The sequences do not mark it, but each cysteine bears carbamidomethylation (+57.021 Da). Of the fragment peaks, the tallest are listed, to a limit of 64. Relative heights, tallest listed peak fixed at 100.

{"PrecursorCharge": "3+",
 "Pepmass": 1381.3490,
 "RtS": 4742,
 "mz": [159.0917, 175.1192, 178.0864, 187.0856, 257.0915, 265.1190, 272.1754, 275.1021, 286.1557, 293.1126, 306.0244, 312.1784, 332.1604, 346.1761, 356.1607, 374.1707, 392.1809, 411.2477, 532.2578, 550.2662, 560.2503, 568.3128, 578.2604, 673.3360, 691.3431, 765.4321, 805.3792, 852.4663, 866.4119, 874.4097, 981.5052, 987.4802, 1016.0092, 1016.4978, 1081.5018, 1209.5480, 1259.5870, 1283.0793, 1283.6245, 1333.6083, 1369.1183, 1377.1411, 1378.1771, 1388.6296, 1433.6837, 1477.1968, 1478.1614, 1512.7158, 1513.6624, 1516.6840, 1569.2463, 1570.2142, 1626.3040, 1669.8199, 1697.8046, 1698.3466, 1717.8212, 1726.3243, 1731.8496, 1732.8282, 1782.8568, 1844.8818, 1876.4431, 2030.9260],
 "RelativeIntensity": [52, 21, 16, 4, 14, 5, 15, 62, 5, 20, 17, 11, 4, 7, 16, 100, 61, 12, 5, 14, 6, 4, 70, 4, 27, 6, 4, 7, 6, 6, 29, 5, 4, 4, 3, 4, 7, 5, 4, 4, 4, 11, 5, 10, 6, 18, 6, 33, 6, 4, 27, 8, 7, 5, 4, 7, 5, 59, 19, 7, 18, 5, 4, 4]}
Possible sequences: {"(ac)-YSVWIGGSILASLSTFQQMWISKQEYDESGPSIVHR": "high, 85%"}
PTMs: acetylation on the N-terminus | Molecular formula: C188H281N47O57S | Backbone bonds with an ion: 28 of 35 | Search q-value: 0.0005 | Observed mass: 4141.025 Da | Residues the ladder does not order: Y1-S2, S8-I9, S22-K23, Y26-D27, P31-I33
Fragment matches: 175.1192 y1, 312.1784 y2, 411.2477 y3, 765.4321 y7, 852.4663 y8, 981.5052 y9, 1259.5870 y11, 1388.6296 y12, 1516.6840 y13, 1731.8496 y15, 866.4119 y15^2, 1844.8818 y16, 1016.0092 y17^2, 1081.5018 y18^2, 1209.5480 y20^2, 1283.0793 y21^2, 1333.6083 y22^2, 1377.1411 y23^2, 1433.6837 y24^2, 1477.1968 y25^2, 1512.7158 y26^2, 1569.2463 y27^2, 1697.8046 y30^2, 1726.3243 y31^2, 1782.8568 y32^2, 293.1126 b2, 392.1809 b3, 578.2604 b4, 691.3431 b5, 805.3792 b7, 1717.8212 b30^2, 275.1021 b2-H2O, 374.1707 b3-H2O, 560.2503 b4-H2O, 673.3360 b5-H2O, 874.4097 b8-H2O, 987.4802 b9-H2O, 178.0864 a1, 265.1190 a2, 550.2662 a4, 286.1557 VW internal, 159.0917 imm(W)

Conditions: The sample derives from Homo sapiens. Experimental condition: run type: fraction series; material: kidney cortex biopsy, pooled; fraction: gel slice 15. Protease: trypsin. The instrument was Q Exactive HF.